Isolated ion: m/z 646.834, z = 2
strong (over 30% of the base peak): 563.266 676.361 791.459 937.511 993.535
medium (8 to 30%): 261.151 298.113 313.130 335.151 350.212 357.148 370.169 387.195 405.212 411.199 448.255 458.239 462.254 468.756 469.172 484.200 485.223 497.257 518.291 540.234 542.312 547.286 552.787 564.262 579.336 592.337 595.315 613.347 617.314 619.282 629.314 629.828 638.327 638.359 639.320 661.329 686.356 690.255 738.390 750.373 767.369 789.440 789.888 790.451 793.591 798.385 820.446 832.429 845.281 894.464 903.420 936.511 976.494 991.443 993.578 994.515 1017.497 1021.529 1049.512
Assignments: 357.148 b(3), 448.255 y(4), 468.756 y(8)++, 552.787 y(10)-NH3++, 617.314 b(5), 638.327 p-NH3++, 676.361 y(6), 789.440 y(7), 936.511 y(8), 976.494 y(9)-NH3, 993.535 y(9), 1049.512 b(9)
Best candidate: (cam)-NQGFILDGFPK
Est. probability: 75%

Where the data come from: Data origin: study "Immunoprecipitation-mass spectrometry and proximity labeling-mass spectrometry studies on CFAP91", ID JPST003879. Species: Mus musculus. Sample details: method: nanoLC-MS/MS, timsTOF Pro. Proteolytic enzyme: trypsin.